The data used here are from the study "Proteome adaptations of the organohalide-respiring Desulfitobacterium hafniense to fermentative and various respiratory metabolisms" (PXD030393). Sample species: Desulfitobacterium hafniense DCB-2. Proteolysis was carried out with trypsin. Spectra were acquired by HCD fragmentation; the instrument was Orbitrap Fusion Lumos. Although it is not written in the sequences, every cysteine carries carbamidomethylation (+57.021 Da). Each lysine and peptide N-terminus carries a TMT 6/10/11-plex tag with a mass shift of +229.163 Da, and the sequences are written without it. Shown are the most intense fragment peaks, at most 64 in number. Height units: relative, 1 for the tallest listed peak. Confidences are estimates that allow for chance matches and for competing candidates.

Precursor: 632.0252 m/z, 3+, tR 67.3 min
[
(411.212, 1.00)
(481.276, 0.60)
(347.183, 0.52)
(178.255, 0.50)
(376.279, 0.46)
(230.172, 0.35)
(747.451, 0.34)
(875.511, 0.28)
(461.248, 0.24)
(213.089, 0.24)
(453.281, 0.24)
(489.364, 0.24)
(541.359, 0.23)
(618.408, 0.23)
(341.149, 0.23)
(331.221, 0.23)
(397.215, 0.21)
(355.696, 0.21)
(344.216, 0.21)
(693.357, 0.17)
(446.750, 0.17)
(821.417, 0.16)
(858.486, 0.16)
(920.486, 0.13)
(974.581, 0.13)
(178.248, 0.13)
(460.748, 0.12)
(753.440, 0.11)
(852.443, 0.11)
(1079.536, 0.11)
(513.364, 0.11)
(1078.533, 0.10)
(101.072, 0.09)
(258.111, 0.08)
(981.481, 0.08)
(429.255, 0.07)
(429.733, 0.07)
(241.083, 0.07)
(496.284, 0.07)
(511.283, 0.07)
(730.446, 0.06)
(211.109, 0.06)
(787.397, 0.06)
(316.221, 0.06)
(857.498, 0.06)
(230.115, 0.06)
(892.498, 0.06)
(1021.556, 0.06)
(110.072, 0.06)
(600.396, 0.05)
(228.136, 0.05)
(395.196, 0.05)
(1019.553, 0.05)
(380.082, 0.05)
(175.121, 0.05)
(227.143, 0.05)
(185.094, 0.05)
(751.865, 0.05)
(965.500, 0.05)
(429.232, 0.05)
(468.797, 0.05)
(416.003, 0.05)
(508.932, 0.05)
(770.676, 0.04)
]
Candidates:
* NHPDQVVQEEIK - near certain
PTMs: only the fixed ones
Calculated monoisotopic mass: 1893.0362 Da
Explained intensity: 64%
Backbone bonds with an ion: 10 of 11
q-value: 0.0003
Neutral mass: 1893.054 Da
Peptide ends: one end was not made by the enzyme
Order not fixed by the main ion series: P3-D4
Peak annotations:
[
(411.212, 1.00) (b_5^2)
(481.276, 0.60) (b_2)
(347.183, 0.52) (b_4^2)
(178.255, 0.50) (none)
(376.279, 0.46) (y_1)
(230.172, 0.35) (cleaved tag)
(747.451, 0.34) (y_4)
(875.511, 0.28) (y_5)
(461.248, 0.24) (none)
(213.089, 0.24) (internal PD)
(453.281, 0.24) (a_2)
(489.364, 0.24) (y_2)
(541.359, 0.23) (none)
(618.408, 0.23) (y_3)
(341.149, 0.23) (internal PDQ)
(331.221, 0.23) (none)
(397.215, 0.21) (none)
(355.696, 0.21) (none)
(344.216, 0.21) (b_1)
(693.357, 0.17) (b_4)
(446.750, 0.17) (none)
(821.417, 0.16) (b_5)
(858.486, 0.16) (y_5-NH3)
(920.486, 0.13) (b_6)
(974.581, 0.13) (y_6)
(178.248, 0.13) (none)
(460.748, 0.12) (b_6^2)
(753.440, 0.11) (none)
(852.443, 0.11) (none)
(1079.536, 0.11) (none)
(513.364, 0.11) (none)
(1078.533, 0.10) (none)
(101.072, 0.09) (Q immonium)
(258.111, 0.08) (internal QE)
(981.481, 0.08) (none)
(429.255, 0.07) (y_5-H2O^2)
(429.733, 0.07) (none)
(241.083, 0.07) (none)
(496.284, 0.07) (none)
(511.283, 0.07) (none)
(730.446, 0.06) (none)
(211.109, 0.06) (none)
(787.397, 0.06) (none)
(316.221, 0.06) (a_1)
(857.498, 0.06) (y_5-H2O)
(230.115, 0.06) (internal QE-CO)
(892.498, 0.06) (none)
(1021.556, 0.06) (none)
(110.072, 0.06) (H immonium)
(600.396, 0.05) (y_3-H2O)
(228.136, 0.05) (internal QV)
(395.196, 0.05) (none)
(1019.553, 0.05) (b_7)
(380.082, 0.05) (none)
(175.121, 0.05) (none)
(227.143, 0.05) (none)
(185.094, 0.05) (internal PD-CO)
(751.865, 0.05) (none)
(965.500, 0.05) (none)
(429.232, 0.05) (none)
(468.797, 0.05) (none)
(416.003, 0.05) (none)
(508.932, 0.05) (none)
(770.676, 0.04) (none)
]